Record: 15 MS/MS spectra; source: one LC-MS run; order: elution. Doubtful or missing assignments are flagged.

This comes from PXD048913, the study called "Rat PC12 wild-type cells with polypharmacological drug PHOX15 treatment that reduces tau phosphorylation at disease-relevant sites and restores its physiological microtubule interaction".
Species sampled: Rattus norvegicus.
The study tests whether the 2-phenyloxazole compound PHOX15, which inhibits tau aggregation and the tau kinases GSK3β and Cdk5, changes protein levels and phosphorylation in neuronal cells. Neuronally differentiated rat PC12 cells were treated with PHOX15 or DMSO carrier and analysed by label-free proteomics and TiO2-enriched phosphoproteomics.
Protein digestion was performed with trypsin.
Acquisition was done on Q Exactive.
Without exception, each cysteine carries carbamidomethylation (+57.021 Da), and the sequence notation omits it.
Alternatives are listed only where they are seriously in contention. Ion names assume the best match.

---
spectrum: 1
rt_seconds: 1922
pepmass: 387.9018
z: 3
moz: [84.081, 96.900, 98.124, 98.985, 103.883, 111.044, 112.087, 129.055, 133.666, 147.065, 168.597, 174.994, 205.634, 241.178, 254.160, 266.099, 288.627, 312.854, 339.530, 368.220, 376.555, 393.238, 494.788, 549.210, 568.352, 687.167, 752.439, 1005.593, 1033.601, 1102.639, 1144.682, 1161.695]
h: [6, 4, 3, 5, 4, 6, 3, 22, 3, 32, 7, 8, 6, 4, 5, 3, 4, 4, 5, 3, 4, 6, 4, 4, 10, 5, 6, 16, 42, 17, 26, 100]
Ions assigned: 568.352 [y5], 752.439 [y7], 1005.593 [y9], 254.160 [b2], 205.634 [b3 2+], 494.788 [y9-NH3 2+], 393.238 [b3-NH3], 1161.695 [precursor], 84.081 [immonium K-NH3], 112.087 [immonium R-NH3]
Match: RPRPSPARPK
Confidence in the match: 90%
Elemental formula: C50H88N20O12
Intensity explained: 43%

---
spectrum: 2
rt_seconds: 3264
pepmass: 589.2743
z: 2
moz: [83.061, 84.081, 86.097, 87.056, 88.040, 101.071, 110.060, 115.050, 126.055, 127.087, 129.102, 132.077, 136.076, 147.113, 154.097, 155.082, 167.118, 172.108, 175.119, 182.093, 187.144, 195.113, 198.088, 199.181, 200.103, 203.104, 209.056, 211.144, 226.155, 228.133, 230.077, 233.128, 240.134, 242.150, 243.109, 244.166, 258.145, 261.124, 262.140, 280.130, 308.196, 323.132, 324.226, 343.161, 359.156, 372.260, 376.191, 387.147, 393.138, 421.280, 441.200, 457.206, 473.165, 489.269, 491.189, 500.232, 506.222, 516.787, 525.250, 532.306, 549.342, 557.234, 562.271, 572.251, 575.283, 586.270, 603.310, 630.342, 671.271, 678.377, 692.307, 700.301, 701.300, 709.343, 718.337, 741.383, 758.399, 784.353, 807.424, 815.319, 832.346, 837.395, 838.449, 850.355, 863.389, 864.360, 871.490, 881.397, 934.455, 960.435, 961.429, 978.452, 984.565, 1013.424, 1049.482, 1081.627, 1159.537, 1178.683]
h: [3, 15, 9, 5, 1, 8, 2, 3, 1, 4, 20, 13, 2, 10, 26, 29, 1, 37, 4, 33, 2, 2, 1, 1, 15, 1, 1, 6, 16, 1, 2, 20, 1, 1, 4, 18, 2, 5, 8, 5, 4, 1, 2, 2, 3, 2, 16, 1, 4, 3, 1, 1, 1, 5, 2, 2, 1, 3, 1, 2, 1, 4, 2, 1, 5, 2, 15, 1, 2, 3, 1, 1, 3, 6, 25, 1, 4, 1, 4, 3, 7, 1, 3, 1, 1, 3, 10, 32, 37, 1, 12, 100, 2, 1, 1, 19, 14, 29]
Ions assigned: 147.113 [y1], 262.140 [y2], 489.269 [y4], 603.310 [y5], 718.337 [y6], 881.397 [y7], 441.200 [y7 2+], 978.452 [y8], 1049.482 [y9], 525.250 [y9 2+], 200.103 [b2], 129.102 [y1-H2O], 359.156 [y3-NH3], 863.389 [y7-H2O], 960.435 [y8-H2O], 961.429 [y8-NH3], 182.093 [b2-H2O], 280.130 [b3-NH3], 557.234 [b5-H2O], 1013.424 [b9-H2O], 101.071 [a1], 172.108 [a2], 228.133 [int(NL)], 230.077 [int(DN)], 233.128 [int(PY-CO)], 261.124 [int(PY)], 343.161 [int(DNL)], 393.138 [int(YDN)], 457.206 [int(DNLN)], 506.222 [int(YDNL)], 84.081 [immonium K-NH3], 86.097 [immonium L/I], 87.056 [immonium N], 88.040 [immonium D], 136.076 [immonium Y]
Match: QAPYDNLNDK
Confidence in the match: 90%
Elemental formula: C50H76N14O19
Intensity explained: 54%
Protein match: Secretogranin-2 (Scg2, P10362)

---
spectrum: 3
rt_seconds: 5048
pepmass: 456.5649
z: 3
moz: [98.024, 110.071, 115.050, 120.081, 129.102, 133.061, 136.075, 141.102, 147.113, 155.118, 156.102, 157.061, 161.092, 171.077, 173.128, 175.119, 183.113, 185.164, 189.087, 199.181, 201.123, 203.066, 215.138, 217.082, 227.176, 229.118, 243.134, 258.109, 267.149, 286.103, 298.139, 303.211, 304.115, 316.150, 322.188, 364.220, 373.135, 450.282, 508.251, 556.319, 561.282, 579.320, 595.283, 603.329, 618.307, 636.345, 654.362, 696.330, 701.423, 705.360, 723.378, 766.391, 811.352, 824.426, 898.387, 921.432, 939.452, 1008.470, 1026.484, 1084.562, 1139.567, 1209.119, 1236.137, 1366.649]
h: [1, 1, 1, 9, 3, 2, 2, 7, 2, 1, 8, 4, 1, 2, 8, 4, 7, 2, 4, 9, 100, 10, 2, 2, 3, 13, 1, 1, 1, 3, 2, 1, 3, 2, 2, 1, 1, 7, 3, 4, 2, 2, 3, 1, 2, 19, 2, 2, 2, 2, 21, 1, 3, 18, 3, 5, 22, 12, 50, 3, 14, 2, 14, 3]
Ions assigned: 147.113 [y1], 303.211 [y2], 450.282 [y3], 579.320 [y4], 636.345 [y5], 723.378 [y6], 824.426 [y7], 939.452 [y8], 1026.484 [y9], 1139.567 [y10], 229.118 [b2], 129.102 [y1-H2O], 705.360 [y6-H2O], 1008.470 [y9-H2O], 561.282 [y10-H2O 2+], 201.123 [a2], 161.092 [int(TS-CO)], 171.077 [int(TS-H2O)], 189.087 [int(TS)], 199.181 [int(II-CO)], 203.066 [int(SD)], 217.082 [int(DT)], 227.176 [int(II)], 286.103 [int(SDT-H2O)], 298.139 [int(ISD-H2O)], 304.115 [int(SDT)], 316.150 [int(ISD)], 120.081 [immonium F]
Match: DIISDTSGEFRK
Confidence in the match: 99%
Elemental formula: C58H94N16O22
Intensity explained: 75%
Protein match: Annexin A2 (Anxa2, Q07936)

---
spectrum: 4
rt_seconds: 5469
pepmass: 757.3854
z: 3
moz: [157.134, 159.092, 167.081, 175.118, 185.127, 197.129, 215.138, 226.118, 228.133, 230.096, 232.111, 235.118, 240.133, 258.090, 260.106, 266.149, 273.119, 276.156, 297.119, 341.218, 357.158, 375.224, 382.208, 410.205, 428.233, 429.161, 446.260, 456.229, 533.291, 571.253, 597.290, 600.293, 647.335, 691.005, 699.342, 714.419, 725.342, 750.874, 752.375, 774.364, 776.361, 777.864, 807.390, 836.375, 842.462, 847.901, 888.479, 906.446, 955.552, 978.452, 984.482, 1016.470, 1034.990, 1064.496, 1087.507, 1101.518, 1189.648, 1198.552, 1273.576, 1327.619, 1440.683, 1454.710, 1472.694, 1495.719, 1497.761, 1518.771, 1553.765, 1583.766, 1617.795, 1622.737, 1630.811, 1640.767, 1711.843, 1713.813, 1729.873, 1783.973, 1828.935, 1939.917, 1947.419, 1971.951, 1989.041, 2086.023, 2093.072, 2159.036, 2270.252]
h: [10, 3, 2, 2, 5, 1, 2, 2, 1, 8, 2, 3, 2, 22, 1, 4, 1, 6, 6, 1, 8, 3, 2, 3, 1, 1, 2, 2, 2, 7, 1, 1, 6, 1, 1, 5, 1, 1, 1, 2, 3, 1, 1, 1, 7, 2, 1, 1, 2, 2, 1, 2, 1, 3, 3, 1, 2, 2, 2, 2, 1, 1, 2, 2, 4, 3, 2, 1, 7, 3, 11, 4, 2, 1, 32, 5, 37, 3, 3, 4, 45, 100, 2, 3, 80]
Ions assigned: 276.156 [y2], 375.224 [y3], 446.260 [y4], 533.291 [y5], 647.335 [y6], 888.479 [y8], 1630.811 [y14], 1729.873 [y15], 1828.935 [y16], 2086.023 [y18], 185.127 [b2], 1497.761 [y13-H2O], 807.390 [y14-NH3 2+], 1711.843 [y15-H2O], 1971.951 [y17-NH3], 1034.990 [y18-NH3 2+], 157.134 [a2], 228.133 [int(IN)], 230.096 [int(PC-CO)], 232.111 [int(CV-CO)], 258.090 [int(PC)], 260.106 [int(CV)], 273.119 [int(NSA)], 357.158 [int(PCV)], 456.229 [int(PCVV)], 571.253 [int(PCVVD)]
Match: ALPCVVDVRDEQQINSAVEK
Confidence in the match: 99%
Elemental formula: C95H160N28O34S
Intensity explained: 52%
Protein match: Hydroxysteroid dehydrogenase-like protein 2 (Hsdl2, Q4V8F9)

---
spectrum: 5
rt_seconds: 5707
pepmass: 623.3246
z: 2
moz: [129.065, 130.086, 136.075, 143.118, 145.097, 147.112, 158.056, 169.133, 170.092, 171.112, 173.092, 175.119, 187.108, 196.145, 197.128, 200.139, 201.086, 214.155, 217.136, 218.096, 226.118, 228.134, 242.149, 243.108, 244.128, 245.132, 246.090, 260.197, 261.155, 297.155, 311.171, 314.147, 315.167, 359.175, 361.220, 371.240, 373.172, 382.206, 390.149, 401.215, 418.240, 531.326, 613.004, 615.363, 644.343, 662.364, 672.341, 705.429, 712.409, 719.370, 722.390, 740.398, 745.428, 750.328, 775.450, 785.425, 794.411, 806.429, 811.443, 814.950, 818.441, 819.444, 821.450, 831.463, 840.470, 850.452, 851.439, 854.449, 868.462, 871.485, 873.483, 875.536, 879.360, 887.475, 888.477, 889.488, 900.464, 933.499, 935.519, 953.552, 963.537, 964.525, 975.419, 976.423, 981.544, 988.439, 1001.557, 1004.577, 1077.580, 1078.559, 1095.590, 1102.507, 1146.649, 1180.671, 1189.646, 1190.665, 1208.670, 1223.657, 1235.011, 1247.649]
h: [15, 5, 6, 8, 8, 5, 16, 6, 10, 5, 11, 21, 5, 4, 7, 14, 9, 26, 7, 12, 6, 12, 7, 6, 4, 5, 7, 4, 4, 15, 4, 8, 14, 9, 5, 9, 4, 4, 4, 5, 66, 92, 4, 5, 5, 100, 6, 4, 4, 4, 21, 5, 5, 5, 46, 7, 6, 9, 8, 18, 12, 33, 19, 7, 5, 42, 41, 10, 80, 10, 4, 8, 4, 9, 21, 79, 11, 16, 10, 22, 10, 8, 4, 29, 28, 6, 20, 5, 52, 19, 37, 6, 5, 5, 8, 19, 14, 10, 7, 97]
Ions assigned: 175.119 [y1], 371.240 [y3], 615.363 [y5], 887.475 [y8], 246.090 [b2], 359.175 [b3], 218.096 [a2]
Match: NMLGSQMLPVR
Confidence in the match: 90%
Elemental formula: C52H92N16O15S2
Intensity explained: 4%
Protein match: WD repeat-containing protein 18 (Wdr18, Q499N3)

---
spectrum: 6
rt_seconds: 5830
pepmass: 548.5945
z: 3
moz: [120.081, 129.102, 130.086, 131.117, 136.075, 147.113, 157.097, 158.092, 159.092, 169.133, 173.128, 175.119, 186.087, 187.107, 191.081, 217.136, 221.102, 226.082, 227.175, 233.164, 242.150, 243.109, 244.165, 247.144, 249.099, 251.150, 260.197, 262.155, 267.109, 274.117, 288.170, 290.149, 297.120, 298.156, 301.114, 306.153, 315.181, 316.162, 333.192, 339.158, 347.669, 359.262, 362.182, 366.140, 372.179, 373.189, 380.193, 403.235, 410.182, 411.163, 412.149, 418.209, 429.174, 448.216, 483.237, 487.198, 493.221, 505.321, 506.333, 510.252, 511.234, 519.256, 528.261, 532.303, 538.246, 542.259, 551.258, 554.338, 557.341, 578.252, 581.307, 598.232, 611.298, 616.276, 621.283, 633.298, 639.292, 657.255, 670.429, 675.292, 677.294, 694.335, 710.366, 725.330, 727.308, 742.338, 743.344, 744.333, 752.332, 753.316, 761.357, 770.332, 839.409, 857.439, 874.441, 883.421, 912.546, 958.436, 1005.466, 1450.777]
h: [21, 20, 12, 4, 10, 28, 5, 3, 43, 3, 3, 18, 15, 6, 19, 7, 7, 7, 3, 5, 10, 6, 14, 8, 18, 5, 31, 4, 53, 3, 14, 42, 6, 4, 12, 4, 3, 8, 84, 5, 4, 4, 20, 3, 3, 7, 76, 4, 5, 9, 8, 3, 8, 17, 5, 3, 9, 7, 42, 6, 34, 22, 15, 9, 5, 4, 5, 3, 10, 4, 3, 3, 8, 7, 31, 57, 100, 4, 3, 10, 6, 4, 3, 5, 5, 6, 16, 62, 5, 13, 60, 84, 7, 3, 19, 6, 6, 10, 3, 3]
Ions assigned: 147.113 [y1], 333.192 [y2], 448.216 [y3], 519.256 [y4], 633.298 [y5], 761.357 [y6], 874.441 [y7], 267.109 [b2], 380.193 [b3], 511.234 [b4], 639.292 [b5], 770.332 [b6], 883.421 [b7], 129.102 [y1-H2O], 130.086 [y1-NH3], 315.181 [y2-H2O], 316.162 [y2-NH3], 616.276 [y5-NH3], 743.344 [y6-H2O], 744.333 [y6-NH3], 372.179 [y6-H2O 2+], 249.099 [b2-H2O], 362.182 [b3-H2O], 493.221 [b4-H2O], 621.283 [b5-H2O], 483.237 [a4], 611.298 [a5], 742.338 [a6], 158.092 [int(NA-CO)], 186.087 [int(NA)], 242.150 [int(LQ)], 243.109 [int(QN)], 251.150 [int(HI)], 301.114 [int(NAD)], 373.189 [int(IMQ)], 429.174 [int(QNAD)], 510.252 [int(HIMQ)], 159.092 [immonium W]
Match: EHIMQMLQNADWK
Confidence in the match: 99%
Elemental formula: C71H110N20O21S2
Intensity explained: 66%

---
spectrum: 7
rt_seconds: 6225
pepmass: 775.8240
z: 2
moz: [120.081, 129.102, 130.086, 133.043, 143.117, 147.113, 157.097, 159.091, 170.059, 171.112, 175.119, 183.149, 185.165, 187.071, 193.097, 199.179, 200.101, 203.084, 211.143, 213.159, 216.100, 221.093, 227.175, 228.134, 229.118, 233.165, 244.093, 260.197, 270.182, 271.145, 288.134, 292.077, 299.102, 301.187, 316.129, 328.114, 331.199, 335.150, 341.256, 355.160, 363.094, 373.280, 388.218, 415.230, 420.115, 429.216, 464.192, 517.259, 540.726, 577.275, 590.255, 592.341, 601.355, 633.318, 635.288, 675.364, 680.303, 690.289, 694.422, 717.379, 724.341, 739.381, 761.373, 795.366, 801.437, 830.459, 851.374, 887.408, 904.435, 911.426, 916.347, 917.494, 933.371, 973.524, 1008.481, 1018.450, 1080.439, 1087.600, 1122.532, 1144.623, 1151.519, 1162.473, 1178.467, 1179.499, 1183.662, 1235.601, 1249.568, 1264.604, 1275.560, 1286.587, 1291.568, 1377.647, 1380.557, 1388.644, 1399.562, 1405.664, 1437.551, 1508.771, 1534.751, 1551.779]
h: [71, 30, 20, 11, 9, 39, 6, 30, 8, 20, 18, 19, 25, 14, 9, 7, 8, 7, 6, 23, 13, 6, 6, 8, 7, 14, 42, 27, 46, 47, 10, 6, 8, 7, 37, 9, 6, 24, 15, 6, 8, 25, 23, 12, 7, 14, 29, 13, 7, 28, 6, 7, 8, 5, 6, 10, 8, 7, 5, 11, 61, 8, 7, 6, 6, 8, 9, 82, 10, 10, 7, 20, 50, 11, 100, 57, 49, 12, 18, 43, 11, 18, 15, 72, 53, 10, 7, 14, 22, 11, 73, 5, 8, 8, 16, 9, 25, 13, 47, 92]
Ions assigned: 175.119 [y1], 335.150 [y2], 464.192 [y3], 577.275 [y4], 724.341 [y5], 887.408 [y6], 1018.450 [y7], 1178.467 [y8], 1437.551 [y11], 171.112 [b2], 355.160 [b4-H2O], 143.117 [a2], 363.094 [int(SDC)], 420.115 [int(GSDC)], 120.081 [immonium F], 133.043 [immonium C(cam)]
Match: LGSDCMYFLECR
Confidence in the match: 99%
Elemental formula: C65H99N17O21S3
Intensity explained: 23%
Likely also present: WELNPGDGAFYGPK, 2+, precursor 775.87. Ions: 147.113 [y1], 301.187 [y3], 316.129 [b2], 429.216 [b3], 739.381 [y7], 911.426 [y9], 1008.481 [y10], 1235.601 [y12]

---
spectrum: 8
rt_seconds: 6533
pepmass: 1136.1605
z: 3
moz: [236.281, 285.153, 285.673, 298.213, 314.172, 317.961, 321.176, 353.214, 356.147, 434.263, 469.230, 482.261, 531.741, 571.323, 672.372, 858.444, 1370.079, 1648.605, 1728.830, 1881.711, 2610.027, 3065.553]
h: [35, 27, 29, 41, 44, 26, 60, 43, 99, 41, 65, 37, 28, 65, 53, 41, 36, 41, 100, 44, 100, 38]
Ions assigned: 321.176 [y3], 434.263 [y4], 571.323 [y5], 672.372 [y6], 858.444 [y7], 298.213 [b3], 1728.830 [b16], 314.172 [int(ALE)], 356.147 [int(PEE)], 469.230 [int(PEEL)]
Match: IALESVGQPEELMESDNCSGGDDDWTHLSSK
Confidence in the match: 60%

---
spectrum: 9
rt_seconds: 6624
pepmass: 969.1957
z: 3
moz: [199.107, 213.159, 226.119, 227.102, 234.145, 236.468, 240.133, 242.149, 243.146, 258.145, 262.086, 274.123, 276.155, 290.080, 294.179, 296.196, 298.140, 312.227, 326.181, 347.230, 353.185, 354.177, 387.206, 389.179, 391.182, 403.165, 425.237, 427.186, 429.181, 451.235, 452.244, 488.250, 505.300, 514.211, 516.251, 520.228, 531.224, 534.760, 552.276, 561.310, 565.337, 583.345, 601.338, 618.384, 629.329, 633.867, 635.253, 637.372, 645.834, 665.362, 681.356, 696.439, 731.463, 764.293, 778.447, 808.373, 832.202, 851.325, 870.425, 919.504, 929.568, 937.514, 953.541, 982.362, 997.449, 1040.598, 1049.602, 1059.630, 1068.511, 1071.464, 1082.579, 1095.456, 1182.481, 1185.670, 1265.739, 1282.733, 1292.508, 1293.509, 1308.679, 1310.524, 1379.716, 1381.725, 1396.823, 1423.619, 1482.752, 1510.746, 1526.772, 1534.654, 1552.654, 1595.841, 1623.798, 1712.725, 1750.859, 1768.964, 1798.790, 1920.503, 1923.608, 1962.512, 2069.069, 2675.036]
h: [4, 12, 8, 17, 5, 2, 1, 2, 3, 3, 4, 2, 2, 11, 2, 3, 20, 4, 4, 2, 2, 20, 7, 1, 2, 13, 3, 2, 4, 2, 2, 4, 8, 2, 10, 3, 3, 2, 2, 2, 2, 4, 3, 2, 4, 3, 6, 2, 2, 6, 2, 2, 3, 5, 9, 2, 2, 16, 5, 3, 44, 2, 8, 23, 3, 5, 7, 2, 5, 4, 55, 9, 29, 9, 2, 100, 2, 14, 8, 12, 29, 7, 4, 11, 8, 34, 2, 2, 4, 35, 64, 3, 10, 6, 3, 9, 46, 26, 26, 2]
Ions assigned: 234.145 [y2], 347.230 [y3], 505.300 [y5], 618.384 [y6], 731.463 [y7], 929.568 [y9], 1185.670 [y12], 1282.733 [y13], 213.159 [b2], 312.227 [b3], 953.541 [b8], 1082.579 [b9], 1308.679 [b11], 1379.716 [b12], 1510.746 [b13], 1040.598 [y10-NH3], 645.834 [b11-H2O 2+], 681.356 [b12-H2O 2+], 1482.752 [a13], 226.119 [int(PGA)], 298.140 [int(PEA)], 354.177 [int(PGAQ)], 429.181 [int(PEAM)], 552.276 [int(PGAQPT)], 583.345 [int(PTLISA)]
Match: VLVQVREEEPEAMLPGAQPTLISAISK
Confidence in the match: 99%
Elemental formula: C128H217N33O41S
Intensity explained: 41%
Protein match: Fatty acid synthase (Fasn, P12785)
Likely also present: LLCELQSIMSEDEDEK, 2+, precursor 969.94. Ions: 276.155 [y2], 387.206 [b3], 391.182 [y3], 516.251 [b4], 520.228 [y4], 629.329 [b5], 635.253 [y5], 764.293 [y6], 851.325 [y7], 982.362 [y8], 1095.456 [y9], 1182.481 [y10], 1423.619 [y12]

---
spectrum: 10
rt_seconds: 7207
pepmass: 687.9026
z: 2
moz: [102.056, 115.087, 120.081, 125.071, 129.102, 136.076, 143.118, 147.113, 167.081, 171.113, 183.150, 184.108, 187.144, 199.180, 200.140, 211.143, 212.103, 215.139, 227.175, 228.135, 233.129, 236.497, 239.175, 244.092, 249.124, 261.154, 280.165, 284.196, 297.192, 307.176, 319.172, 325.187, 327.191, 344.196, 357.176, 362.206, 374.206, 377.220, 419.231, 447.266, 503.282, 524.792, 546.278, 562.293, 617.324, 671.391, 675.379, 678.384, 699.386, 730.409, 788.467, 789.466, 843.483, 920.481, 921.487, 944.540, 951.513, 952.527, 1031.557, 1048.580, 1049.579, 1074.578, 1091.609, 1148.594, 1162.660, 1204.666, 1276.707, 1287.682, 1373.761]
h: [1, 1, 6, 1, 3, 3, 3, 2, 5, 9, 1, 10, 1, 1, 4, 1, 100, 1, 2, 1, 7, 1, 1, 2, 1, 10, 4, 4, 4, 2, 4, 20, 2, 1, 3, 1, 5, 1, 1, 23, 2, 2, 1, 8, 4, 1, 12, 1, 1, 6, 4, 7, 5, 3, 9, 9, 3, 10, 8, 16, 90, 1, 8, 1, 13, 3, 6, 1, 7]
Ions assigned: 147.113 [y1], 261.154 [y2], 503.282 [y4], 617.324 [y5], 730.409 [y6], 944.540 [y8], 1091.609 [y9], 171.113 [b2], 284.196 [b3], 129.102 [y1-H2O], 1074.578 [y9-NH3], 143.118 [a2], 102.056 [immonium E], 120.081 [immonium F]
Match: VAIFTLINEINK
Confidence in the match: 90%
Elemental formula: C64H107N15O18
Intensity explained: 14%
Protein match: Tripartite motif-containing 33 (Trim33, A0ABK0M0K4)

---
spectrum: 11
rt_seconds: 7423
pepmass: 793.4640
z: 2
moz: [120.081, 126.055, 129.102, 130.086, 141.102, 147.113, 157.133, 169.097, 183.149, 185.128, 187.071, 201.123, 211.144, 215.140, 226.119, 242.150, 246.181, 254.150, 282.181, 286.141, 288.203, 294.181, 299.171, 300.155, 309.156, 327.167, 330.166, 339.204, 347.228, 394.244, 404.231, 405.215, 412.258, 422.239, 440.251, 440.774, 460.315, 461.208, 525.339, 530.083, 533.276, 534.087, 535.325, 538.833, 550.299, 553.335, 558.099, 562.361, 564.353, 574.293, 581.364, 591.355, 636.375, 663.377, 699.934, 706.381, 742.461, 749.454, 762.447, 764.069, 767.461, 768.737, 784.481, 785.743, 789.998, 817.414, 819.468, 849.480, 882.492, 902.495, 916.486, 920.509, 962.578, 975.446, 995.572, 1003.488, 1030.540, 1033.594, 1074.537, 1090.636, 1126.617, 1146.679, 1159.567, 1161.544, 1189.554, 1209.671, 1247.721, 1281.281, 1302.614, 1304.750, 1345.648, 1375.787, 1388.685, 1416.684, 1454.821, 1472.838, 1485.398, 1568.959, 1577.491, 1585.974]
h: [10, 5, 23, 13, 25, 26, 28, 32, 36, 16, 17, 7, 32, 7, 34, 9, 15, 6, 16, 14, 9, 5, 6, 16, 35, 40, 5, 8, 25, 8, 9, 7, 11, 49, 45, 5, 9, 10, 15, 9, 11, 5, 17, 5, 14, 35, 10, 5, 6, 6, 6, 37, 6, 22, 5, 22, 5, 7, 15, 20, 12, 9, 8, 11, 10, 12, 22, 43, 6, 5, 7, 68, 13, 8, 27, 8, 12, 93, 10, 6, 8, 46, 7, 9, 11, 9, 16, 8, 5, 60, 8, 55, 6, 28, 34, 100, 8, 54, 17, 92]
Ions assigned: 147.113 [y1], 246.181 [y2], 347.228 [y3], 460.315 [y4], 591.355 [y5], 706.381 [y6], 819.468 [y7], 920.509 [y8], 1033.594 [y9], 1146.679 [y10], 1247.721 [y11], 1304.750 [y12], 1375.787 [y13], 1472.838 [y14], 211.144 [b2], 282.181 [b3], 339.204 [b4], 440.251 [b5], 553.335 [b6], 767.461 [b8], 995.572 [b10], 1126.617 [b11], 129.102 [y1-H2O], 130.086 [y1-NH3], 902.495 [y8-H2O], 1454.821 [y14-H2O], 422.239 [b5-H2O], 535.325 [b6-H2O], 749.454 [b8-H2O], 183.149 [a2], 412.258 [a5], 525.339 [a6], 141.102 [int(PA-CO)], 169.097 [int(PA)], 201.123 [int(TV)], 215.140 [int(TI)], 226.119 [int(PAG)], 327.167 [int(PAGT)], 330.166 [int(TLD)], 461.208 [int(TLDM)]
Match: IPAGTILTLDMLTVK
Confidence in the match: 99%
Elemental formula: C72H128N16O21S
Intensity explained: 59%
Likely also present: AIDALREFNEEGALSVLQQFK, 3+, precursor 793.42. Ions: 185.128 [b2], 294.181 [y2], 300.155 [b3], 550.299 [y4], 762.447 [y6], 849.480 [y7], 916.486 [b8], 1159.567 [b10], 1416.684 [b13]

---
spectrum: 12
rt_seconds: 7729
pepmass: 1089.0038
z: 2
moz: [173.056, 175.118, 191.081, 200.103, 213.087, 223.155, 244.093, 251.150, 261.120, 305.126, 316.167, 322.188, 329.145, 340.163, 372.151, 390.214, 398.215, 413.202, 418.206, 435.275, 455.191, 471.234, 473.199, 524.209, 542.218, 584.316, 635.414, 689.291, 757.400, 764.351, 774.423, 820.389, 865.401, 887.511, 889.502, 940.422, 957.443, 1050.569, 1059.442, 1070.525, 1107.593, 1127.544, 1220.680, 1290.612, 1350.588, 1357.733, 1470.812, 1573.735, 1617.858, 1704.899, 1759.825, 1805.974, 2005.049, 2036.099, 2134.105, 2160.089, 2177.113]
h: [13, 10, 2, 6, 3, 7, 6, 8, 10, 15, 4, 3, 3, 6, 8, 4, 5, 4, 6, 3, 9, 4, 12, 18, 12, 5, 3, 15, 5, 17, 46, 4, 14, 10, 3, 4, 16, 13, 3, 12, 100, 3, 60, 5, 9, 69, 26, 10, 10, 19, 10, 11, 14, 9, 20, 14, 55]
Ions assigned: 175.118 [y1], 764.351 [y6], 1350.588 [y12], 213.087 [b2], 413.202 [b4], 1070.525 [b11]
Match: DPLSPFAVGGEDLDPFGCQR
Confidence in the match: 90%
Elemental formula: C95H141N25O32S
Intensity explained: 7%
Protein match: Proteasome inhibitor PI31 subunit (Psmf1, Q5XIU5)

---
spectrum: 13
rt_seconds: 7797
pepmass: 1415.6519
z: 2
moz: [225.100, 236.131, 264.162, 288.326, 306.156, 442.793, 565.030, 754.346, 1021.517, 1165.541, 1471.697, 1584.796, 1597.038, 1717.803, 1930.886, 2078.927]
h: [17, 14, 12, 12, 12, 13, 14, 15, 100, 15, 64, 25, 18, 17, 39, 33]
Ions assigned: 306.156 [y2], 1021.517 [y8], 1471.697 [y12], 1584.796 [y13], 1930.886 [y16], 225.100 [int(SH)]
Match: LDWSHNFTNMLGYTEPQFTELMR
Confidence in the match: 60%

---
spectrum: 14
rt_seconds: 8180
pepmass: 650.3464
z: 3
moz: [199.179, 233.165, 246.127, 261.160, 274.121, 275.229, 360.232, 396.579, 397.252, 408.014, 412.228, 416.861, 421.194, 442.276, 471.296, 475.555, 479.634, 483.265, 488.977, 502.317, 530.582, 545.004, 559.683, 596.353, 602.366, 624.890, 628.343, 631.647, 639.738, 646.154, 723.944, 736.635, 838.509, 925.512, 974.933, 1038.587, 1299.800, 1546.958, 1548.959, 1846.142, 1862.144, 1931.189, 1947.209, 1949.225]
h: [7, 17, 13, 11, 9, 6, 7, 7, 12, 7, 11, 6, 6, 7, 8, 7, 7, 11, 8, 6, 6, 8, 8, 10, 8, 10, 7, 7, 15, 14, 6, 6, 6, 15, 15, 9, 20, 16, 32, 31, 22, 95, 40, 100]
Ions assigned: 412.228 [y3], 483.265 [y4], 596.353 [y5], 925.512 [y8], 1038.587 [y9], 261.160 [b2], 421.194 [b3], 233.165 [a2]
Match: LFCLETFLSELIAHQK
Confidence in the match: 90%
Elemental formula: C90H141N21O25S
Intensity explained: 13%
Protein match: Interferon regulatory factor 6 (Predicted) (Irf6, A6JH20)

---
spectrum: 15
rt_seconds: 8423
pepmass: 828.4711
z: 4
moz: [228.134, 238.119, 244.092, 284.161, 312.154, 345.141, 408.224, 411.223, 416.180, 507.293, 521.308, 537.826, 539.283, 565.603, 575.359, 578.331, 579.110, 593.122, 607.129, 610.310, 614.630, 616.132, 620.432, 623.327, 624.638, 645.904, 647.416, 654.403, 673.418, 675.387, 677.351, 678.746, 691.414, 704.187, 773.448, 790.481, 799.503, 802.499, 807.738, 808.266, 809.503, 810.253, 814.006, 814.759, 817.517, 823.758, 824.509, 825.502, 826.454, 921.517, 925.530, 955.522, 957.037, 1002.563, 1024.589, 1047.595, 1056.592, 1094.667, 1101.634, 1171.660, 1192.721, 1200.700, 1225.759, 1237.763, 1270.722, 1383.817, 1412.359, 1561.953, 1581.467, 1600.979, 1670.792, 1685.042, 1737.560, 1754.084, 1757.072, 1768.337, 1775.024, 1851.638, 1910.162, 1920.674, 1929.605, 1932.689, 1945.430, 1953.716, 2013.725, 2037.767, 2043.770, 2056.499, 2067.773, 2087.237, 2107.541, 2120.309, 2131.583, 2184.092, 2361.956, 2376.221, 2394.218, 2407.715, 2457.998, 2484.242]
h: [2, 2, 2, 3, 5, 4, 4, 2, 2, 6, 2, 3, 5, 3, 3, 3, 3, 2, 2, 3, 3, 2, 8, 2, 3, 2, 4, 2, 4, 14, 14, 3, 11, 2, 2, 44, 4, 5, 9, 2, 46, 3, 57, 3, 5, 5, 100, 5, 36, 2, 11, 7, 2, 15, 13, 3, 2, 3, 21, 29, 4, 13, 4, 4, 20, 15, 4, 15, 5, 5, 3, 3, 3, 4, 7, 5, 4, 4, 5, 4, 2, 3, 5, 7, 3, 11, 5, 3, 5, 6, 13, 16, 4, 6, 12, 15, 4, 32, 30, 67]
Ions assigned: 826.454 [y7], 925.530 [y8], 1024.589 [y9], 1171.660 [y10], 1270.722 [y11], 1383.817 [y12], 521.308 [b5], 691.414 [b7], 790.481 [b8], 1002.563 [b10], 1101.634 [b11], 1200.700 [b12], 773.448 [b8-NH3], 244.092 [int(GAD)], 312.154 [int(VPD)], 345.141 [int(TGAD)], 408.224 [int(PPNV)], 411.223 [int(VPDV)], 507.293 [int(PPNVV)], 539.283 [int(PDVVQ)], 578.331 [int(PPNVVA)], 623.327 [int(PHQFI)]
Match: LPPNVVAVPDVVQAATGADILVFVVPHQFIGK
Confidence in the match: 90%
Elemental formula: C156H248N38O41
Intensity explained: 28%
Protein match: Glycerol-3-phosphate dehydrogenase [NAD(+)], cytoplasmic (Gpd1, O35077)